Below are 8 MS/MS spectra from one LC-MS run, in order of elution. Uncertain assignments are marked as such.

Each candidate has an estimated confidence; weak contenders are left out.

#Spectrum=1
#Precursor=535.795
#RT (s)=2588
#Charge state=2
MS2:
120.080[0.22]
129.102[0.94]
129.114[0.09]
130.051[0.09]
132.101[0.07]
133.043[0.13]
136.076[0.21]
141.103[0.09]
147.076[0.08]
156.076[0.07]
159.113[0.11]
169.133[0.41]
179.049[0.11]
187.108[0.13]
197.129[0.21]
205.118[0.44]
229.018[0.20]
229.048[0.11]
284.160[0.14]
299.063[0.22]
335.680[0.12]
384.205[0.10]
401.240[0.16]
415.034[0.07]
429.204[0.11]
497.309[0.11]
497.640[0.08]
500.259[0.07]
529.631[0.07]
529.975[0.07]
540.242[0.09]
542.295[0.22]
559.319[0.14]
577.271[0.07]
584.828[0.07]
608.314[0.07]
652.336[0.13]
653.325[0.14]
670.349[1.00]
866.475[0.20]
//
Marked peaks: 205.118 is y2+; 401.240 is y4+; 429.204 is b5+; 542.295 is b6+; 670.349 is b7+; 335.680 is b7++; 384.205 is b8++; 866.475 is b9+; 187.108 is y2-H2O+; 652.336 is b7-H2O+; 653.325 is b7-NH3+; 284.160 is int PVS
Hits: {"GKGGEIQPVSV": "moderate, 65%", "KGGE(cam)IQPVSV": "very low, 20%"}
Different peptides fit this precursor.

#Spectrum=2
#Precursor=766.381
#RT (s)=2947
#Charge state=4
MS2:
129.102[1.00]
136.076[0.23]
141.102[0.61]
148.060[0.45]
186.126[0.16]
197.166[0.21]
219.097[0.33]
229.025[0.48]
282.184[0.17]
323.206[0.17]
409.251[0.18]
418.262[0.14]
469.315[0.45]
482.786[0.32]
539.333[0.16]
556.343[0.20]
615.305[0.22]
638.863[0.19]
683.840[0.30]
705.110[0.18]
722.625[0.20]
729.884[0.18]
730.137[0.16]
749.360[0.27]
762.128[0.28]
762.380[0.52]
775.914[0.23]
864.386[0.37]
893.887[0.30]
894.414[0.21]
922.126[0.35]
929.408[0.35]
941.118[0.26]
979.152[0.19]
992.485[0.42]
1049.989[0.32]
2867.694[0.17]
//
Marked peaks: 148.060 is y1+; 219.097 is y2+; 749.360 is y6+; 864.386 is y7+; 992.485 is y8+; 893.887 is y14++; 929.408 is y15++; 1049.989 is y17++; 941.118 is y23+++; 418.262 is b7++; 482.786 is b8++; 539.333 is b9++; 638.863 is b11++; 775.914 is b13++; 409.251 is b7-H2O++; 762.128 is precursor-NH3++++; 136.076 is Y immonium; 762.380 is precursor-NH3++++ isotope
Hits: {"KLTGIKH(cam)ELQANC(cam)YEEVKDRC(cam)TLAE": "very low, 30%", "(cam)-KLTGIKHELQANC(cam)YEEVKDRC(cam)TLAE": "very low, 20%", "KLTGIK(cam)HELQANC(cam)YEEVKDRC(cam)TLAE": "very low, 15%", "K(cam)LTGIKHELQANC(cam)YEEVKDRC(cam)TLAE": "very low, 5%"}
The peaks do not settle the modification site.

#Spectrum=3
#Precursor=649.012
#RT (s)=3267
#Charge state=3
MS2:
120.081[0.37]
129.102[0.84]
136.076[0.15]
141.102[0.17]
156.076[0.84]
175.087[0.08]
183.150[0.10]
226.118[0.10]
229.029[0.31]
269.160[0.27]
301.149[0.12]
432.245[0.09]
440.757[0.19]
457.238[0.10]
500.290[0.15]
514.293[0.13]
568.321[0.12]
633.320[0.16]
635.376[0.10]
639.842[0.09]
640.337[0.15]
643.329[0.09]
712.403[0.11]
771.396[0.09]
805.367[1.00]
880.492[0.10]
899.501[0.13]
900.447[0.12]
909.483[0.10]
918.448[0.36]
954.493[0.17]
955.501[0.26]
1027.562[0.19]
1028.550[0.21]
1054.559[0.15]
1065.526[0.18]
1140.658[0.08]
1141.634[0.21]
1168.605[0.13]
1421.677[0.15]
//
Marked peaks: 633.320 is y5+; 805.367 is y7+; 918.448 is y8+; 1065.526 is y9+; 1421.677 is y12+; 880.492 is b7+; 440.757 is b7++; 1027.562 is b8+; 514.293 is b8++; 1140.658 is b9+; 900.447 is y8-H2O+; 432.245 is b7-NH3++; 643.329 is precursor-NH3+++; 120.081 is F immonium
Hits: {"KPIK(cam)PMQFLGDEETVR": "very low, 35%"}

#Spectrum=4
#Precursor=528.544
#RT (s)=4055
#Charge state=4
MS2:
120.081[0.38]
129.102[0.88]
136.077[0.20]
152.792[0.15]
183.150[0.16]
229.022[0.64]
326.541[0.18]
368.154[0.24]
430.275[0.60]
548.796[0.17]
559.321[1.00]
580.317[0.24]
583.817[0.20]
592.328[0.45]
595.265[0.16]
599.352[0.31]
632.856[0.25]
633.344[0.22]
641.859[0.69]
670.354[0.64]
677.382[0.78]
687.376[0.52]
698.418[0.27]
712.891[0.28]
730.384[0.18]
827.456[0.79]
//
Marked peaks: 430.275 is y4+; 559.321 is y5+; 687.376 is y6+; 592.328 is b11++; 641.859 is b12++; 677.382 is b13++; 712.891 is b14++; 670.354 is y6-NH3+; 120.081 is b2-H2O++; 583.817 is b11-NH3++; 632.856 is b12-H2O++; 633.344 is b12-NH3++
Hits: {"KQVAEEAARLSVAAQEAARL": "high, 90%"}
Calculated mass: 2110.1495 Da | Cleavage: one end was not made by the enzyme

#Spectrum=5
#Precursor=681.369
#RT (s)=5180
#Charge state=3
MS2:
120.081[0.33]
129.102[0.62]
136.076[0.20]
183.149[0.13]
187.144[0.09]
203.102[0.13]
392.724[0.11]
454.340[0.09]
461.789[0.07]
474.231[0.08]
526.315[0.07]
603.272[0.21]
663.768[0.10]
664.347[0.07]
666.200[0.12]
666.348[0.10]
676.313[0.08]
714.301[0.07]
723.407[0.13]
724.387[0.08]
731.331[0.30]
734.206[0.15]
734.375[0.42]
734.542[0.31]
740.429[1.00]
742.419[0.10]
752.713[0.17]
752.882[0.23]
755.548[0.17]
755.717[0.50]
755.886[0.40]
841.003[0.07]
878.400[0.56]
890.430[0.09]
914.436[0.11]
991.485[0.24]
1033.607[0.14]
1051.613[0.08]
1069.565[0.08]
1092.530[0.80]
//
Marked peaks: 203.102 is y2+; 474.231 is y4+; 603.272 is y5+; 731.331 is y6+; 878.400 is y7+; 991.485 is y8+; 1092.530 is y9+; 454.340 is b4+; 740.429 is b7+; 1051.613 is b10+; 526.315 is b10++; 714.301 is y6-NH3+; 723.407 is b7-NH3+; 1033.607 is b10-H2O+; 120.081 is F immonium
Hits: {"KLVIN(deam)GNPITIFQERDPS": "moderate, 80%", "KLVINGN(deam)PITIFQERDPS": "very low, 15%"}
The peaks do not settle the modification site.

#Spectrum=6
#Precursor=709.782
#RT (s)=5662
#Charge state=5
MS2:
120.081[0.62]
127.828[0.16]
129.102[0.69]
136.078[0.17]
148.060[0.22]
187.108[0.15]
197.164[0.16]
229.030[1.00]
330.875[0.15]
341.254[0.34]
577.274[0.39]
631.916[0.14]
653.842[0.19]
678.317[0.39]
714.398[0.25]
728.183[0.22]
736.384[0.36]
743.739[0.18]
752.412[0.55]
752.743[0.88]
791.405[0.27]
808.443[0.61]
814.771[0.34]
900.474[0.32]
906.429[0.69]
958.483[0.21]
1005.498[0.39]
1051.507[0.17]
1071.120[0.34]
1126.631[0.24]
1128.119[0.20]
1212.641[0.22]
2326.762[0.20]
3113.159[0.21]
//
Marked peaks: 148.060 is y1+; 577.274 is y4+; 678.317 is y5+; 791.405 is y6+; 906.429 is y7+; 1005.498 is y8+; 341.254 is b3+; 714.398 is b20+++; 1128.119 is b21++; 752.412 is b21+++; 1212.641 is b23-NH3++; 120.081 is F immonium; 752.743 is b21+++ isotope
Hits: {"KVIPELN(deam)GKLTGM(ox)AFRVPTANVSVVDLTC(cam)RLE": "low, 55%", "KVIPELNGKLTGM(ox)AFRVPTAN(deam)VSVVDLTC(cam)RLE": "very low, 35%"}

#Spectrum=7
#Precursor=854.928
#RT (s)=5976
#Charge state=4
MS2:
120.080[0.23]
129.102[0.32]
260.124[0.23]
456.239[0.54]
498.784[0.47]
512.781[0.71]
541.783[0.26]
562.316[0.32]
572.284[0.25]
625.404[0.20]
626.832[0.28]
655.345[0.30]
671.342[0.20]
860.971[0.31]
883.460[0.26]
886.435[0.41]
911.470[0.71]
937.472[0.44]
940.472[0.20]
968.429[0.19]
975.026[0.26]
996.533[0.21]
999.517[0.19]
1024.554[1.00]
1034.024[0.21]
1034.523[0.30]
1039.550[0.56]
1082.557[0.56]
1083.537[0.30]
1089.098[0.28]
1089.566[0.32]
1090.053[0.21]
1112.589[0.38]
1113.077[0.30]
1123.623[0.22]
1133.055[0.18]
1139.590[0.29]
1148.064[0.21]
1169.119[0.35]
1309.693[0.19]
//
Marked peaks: 260.124 is y3+; 911.470 is b8+; 456.239 is b8++; 1024.554 is b9+; 512.781 is b9++; 1123.623 is b10+; 562.316 is b10++; 626.832 is b11++; 1309.693 is b12+; 655.345 is b12++; 886.435 is b24+++; 572.284 is y12-H3PO4++; 883.460 is y18-H3PO4++; 1034.024 is y21-H3PO4++; 120.080 is F immonium; 1034.523 is y21-H3PO4++ isotope
Hits: {"KVIHDNFGIVEGLMTTVHAIT(ph)ATQKTVDGPSG": "very low, 30%", "KVIHDNFGIVEGLMTTVHAITAT(ph)QKTVDGPSG": "very low, 25%", "KVIHDNFGIVEGLMTTVHAITATQKT(ph)VDGPSG": "very low, 25%"}
The peaks do not settle the modification site.

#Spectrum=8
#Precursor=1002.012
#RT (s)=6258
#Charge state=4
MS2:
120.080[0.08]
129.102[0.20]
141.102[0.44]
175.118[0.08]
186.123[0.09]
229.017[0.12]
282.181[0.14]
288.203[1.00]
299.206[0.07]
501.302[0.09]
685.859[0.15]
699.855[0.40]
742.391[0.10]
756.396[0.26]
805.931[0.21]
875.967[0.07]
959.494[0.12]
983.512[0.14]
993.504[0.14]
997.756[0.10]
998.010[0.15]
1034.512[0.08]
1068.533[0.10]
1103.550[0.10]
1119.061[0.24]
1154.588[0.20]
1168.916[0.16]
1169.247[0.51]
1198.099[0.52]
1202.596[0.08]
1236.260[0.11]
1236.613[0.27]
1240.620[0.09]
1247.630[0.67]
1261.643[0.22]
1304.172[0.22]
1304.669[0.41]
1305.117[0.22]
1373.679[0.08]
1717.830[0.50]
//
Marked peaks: 175.118 is y1+; 288.203 is y2+; 959.494 is y17++; 1068.533 is y19++; 1119.061 is y20++; 1154.588 is y21++; 1198.099 is y22++; 1247.630 is y23++; 1304.172 is y24++; 1168.916 is y32+++; 1202.596 is y33+++; 186.123 is b1+; 299.206 is b2+; 501.302 is b4+; 1034.512 is b9+; 1261.643 is b11+; 699.855 is b12++; 756.396 is b13++; 805.931 is b14++; 282.181 is b2-NH3+; 141.102 is b2-H2O++; 875.967 is b16-H2O++; 997.756 is precursor-NH3++++; 120.080 is F immonium; 998.010 is precursor-NH3++++ isotope; 1169.247 is y32+++ isotope; 1304.669 is y24++ isotope
Hits: {"(cam)-KLTTPTYGDLNHLVSATMSGVTTC(cam)LRFPGQLNADLR": "very low, 25%", "K(cam)LTTPTYGDLNHLVSATMSGVTTC(cam)LRFPGQLNADLR": "very low, 15%"}
The peaks do not settle the modification site.

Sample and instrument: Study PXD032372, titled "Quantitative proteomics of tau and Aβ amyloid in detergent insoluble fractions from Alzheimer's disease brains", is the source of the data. Biological source: Homo sapiens. Experimental condition: material: frontal cortex; clinical group: Alzheimer's disease. The digesting enzyme was Lys-N. Instrument = Orbitrap Eclipse; fragmentation = HCD.